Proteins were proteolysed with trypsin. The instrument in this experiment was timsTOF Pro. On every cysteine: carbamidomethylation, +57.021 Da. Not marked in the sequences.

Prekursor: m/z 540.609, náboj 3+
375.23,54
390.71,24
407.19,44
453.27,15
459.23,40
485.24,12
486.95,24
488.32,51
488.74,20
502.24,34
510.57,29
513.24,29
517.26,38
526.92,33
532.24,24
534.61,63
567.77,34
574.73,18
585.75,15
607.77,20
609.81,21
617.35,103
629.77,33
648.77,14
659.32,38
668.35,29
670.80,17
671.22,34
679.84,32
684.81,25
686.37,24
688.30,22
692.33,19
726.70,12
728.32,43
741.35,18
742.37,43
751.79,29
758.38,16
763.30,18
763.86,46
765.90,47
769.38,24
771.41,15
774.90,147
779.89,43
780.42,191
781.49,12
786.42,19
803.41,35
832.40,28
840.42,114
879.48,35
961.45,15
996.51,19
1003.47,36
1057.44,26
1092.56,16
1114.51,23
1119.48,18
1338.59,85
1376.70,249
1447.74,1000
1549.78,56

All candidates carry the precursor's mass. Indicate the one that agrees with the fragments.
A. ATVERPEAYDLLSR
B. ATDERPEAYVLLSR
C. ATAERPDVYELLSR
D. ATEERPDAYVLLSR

Candidate C. Matched b and y ions by option: 5 for A, 5 for B, 14 for C and 5 for D.

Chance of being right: 99%
Peaks accounted for: y12 1447.74, y11 1376.70, y6 780.42, y13++ 774.90, b8 840.42, y5 617.35, p-H2O+++ 534.61, y3 375.23, y4 488.32, y13-H2O++ 765.90, b9 1003.47, y7 879.48, b9++ 502.24, b12++ 679.84, y6++ 390.71, b10-H2O 1114.51, b7 741.35